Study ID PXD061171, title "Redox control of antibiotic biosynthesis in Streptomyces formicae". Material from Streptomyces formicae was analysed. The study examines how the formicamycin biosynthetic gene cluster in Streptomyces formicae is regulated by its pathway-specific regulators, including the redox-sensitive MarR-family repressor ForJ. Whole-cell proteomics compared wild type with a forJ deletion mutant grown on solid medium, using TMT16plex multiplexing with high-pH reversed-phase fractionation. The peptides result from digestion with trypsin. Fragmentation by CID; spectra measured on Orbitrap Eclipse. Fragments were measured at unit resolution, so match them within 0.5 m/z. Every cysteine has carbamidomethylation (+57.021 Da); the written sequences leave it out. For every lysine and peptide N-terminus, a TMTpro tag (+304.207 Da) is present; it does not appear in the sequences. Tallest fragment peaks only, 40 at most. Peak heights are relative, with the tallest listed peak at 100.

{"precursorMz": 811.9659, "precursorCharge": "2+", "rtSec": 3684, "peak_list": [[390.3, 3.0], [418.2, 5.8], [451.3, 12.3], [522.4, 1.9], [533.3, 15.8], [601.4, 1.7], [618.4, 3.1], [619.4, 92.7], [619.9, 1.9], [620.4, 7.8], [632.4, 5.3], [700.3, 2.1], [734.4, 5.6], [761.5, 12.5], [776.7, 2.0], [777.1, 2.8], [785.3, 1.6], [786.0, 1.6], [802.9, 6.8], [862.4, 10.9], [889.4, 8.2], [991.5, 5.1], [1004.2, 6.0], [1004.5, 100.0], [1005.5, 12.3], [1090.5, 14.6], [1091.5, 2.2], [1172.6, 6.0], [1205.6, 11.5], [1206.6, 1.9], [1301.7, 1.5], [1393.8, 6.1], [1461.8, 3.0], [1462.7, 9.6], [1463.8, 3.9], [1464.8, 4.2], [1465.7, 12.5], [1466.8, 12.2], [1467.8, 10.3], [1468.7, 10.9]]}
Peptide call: IDVEGADPAK
Assignment confidence: 99%
Calculated mass: 1621.9172 Da; Intensity explained: 76%; Bonds covered: 8 of 9; Protein: Translation initiation factor IF-2 (infB, A0A291QGN2); Protein positions: 221-230; Taxon: Streptomyces formicae; Order taken from the database: G5-A6
Marked peaks: a1 (390.3); b1 (418.2); y1 (451.3); y2 (522.4); b2 (533.3); y3-18 (601.4); y3 (619.4); b3 (632.4); y4 (734.4); b4 (761.5); precursor-18^2+ (802.9); y6 (862.4); b6 (889.4); y7 (991.5); b7 (1004.5); b7 M+1 (1005.5); y8 (1090.5); y8 M+1 (1091.5); b9 (1172.6); y9 (1205.6); y9 M+1 (1206.6)